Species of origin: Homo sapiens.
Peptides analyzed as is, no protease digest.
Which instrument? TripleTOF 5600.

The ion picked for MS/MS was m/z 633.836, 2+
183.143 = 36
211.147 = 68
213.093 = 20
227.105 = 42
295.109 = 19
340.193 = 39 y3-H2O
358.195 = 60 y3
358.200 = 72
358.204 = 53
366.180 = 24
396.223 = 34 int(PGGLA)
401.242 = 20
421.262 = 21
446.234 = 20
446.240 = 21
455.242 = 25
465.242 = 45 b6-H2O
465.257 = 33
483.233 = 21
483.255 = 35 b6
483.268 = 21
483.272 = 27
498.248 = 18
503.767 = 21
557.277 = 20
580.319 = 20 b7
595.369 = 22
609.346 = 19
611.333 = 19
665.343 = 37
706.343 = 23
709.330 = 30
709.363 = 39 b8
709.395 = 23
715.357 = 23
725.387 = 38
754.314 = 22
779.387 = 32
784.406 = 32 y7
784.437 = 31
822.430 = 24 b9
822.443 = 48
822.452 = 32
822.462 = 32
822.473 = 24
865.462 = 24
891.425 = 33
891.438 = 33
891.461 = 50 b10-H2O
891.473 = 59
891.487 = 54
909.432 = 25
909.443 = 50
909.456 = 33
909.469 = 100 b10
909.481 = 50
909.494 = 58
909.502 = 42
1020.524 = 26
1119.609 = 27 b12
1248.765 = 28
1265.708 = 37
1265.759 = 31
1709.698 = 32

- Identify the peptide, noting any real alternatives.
  SPGGLAPEISPLE
Assignment confidence: almost certain

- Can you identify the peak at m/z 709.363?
  m/z 709.363: b8, the first 8 residues (SPGGLAPE), charge 1+.

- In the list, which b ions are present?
  b6, b7, b8, b9, b10 and b12.

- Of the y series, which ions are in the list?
  y3 and y7.

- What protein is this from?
  Interleukin-2 receptor subunit beta (IL2RB, P14784), residues 314 to 326.